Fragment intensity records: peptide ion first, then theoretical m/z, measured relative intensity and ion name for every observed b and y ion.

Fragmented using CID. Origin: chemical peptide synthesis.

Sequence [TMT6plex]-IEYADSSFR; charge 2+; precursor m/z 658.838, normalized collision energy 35
322.187 1 y2
343.254 7 b1
409.219 1 y3
472.297 13 b2
496.251 100 y4
611.278 1 y5
635.360 7 b3
682.315 2 y6
706.397 6 b4
821.424 95 b5
845.379 10 y7
908.456 4 b6
974.421 11 y8
995.488 5 b7
1142.557 3 b8

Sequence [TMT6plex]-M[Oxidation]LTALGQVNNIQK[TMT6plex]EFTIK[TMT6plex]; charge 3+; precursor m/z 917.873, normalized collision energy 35
376.276 1 y1
737.476 1 y4
775.459 1 b5
847.006 2 y10++
866.518 1 y5
896.540 100 y11++
989.080 2 y13++
1008.072 1 b14++
1045.622 2 y14++
1081.141 3 y15++
1131.665 3 y16++
1188.207 3 y17++

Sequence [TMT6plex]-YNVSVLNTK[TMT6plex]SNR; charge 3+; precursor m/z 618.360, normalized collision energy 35
367.230 33 y4++
376.194 18 y3
393.234 12 b1
417.753 9 y5++
474.775 27 y6++
507.276 36 b2
531.317 12 y7++
580.851 24 y8++
606.345 64 b3
624.367 15 y9++
673.901 9 y10++
693.377 24 b4
730.923 45 y11++
733.452 9 y4
739.443 55 b9++
782.959 18 b10++
792.445 42 b5
834.500 12 y5
839.980 100 b11++
905.529 15 b6
948.542 9 y6
1019.572 6 b7
1061.626 6 y7
1247.727 6 y9

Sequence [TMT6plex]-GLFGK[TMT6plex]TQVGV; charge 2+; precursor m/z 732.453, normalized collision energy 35
287.192 5 b1
400.276 9 b2
481.315 10 b5++
531.839 10 b6++
547.344 9 b3
595.869 100 b7++
604.366 2 b4
645.403 89 b8++
673.913 30 b9++
860.540 3 y6
917.562 13 y7
961.624 4 b5
1062.671 2 b6
1064.630 15 y8
1177.714 3 y9
1190.730 2 b7
1289.798 2 b8

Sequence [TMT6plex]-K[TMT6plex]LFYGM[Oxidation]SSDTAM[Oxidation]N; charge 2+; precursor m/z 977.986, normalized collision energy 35
280.096 1 y2
351.133 2 y3
452.181 3 y4
587.428 16 b1
607.854 4 b6++
651.370 5 b7++
654.240 3 y6
694.886 7 b8++
700.512 11 b2
741.272 3 y7
752.400 100 b9++
802.923 34 b10++
838.442 77 b11++
847.581 29 b3
888.307 4 y8
911.960 79 b12++
1010.644 23 b4
1067.665 5 b5
1108.392 4 y10
1214.701 8 b6
1255.461 3 y11
1301.733 5 b7
1368.545 2 y12
1388.765 3 b8
1503.792 8 b9
1604.839 4 b10
1675.877 7 b11

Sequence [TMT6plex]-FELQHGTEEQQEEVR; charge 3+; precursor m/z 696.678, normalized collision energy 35
274.187 30 y2
377.239 3 b1
403.230 10 y3
442.745 42 b5++
471.256 44 b6++
506.281 23 b2
521.780 31 b7++
523.741 2 y8++
532.273 14 y4
586.301 24 b8++
602.776 3 y10++
619.365 20 b3
650.822 43 b9++
660.331 19 y5
671.305 53 y11++
714.852 24 b10++
735.334 1 y12++
747.424 100 b4
778.881 13 b11++
788.390 24 y6
791.876 10 y13++
843.402 25 b12++
856.398 5 y14++
884.483 21 b5
907.923 82 b13++
917.432 30 y7
941.504 1 b6
957.458 20 b14++
1046.475 21 y8
1147.523 19 y9
1171.594 2 b8
1204.544 45 y10
1300.637 1 b9
1341.603 3 y11

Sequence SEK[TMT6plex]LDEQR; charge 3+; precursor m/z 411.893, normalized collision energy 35
175.119 4 y1
217.082 27 b2
274.127 2 y4++
287.674 51 b3++
303.178 14 y2
330.669 26 y5++
344.216 18 b4++
401.729 45 b5++
432.220 36 y3
466.250 8 b6++
509.298 100 y6++
530.280 6 b7++
547.247 79 y4
573.819 4 y7++
574.340 52 b3
660.331 20 y5

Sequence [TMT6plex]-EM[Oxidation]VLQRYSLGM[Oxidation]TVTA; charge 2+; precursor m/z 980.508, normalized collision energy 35
359.213 13 b1
605.317 7 b3
683.374 13 b9++
711.884 7 b10++
718.401 7 b4
785.402 27 b11++
795.392 13 y8
835.926 53 b12++
846.459 13 b5
885.460 100 b13++
935.984 40 b14++
958.455 13 y9
1114.556 7 y10
1165.624 7 b7
1242.615 7 y11
1252.656 7 b8
1355.699 7 y12
1365.740 13 b9

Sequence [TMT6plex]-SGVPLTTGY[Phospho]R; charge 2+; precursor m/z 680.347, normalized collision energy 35
317.202 7 b1
374.224 27 b2
418.149 1 y2
444.205 2 y7++
473.292 94 b3
475.170 8 y3
570.345 5 b4
576.218 7 y4
683.429 3 b5
784.477 11 b6
790.349 5 y6
885.524 8 b7
887.402 100 y7
942.546 5 b8
986.471 6 y8
1043.492 11 y9
1185.575 9 b9

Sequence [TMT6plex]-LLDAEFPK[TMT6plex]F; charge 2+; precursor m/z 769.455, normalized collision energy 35
343.254 19 b1
456.338 15 b2
523.344 7 y2
571.365 100 b3
620.397 65 y3
642.402 18 b4
686.916 38 b8++
771.445 9 b5
896.508 11 y5
918.513 34 b6
967.545 79 y6
1015.566 1 b7
1082.572 20 y7
1195.656 20 y8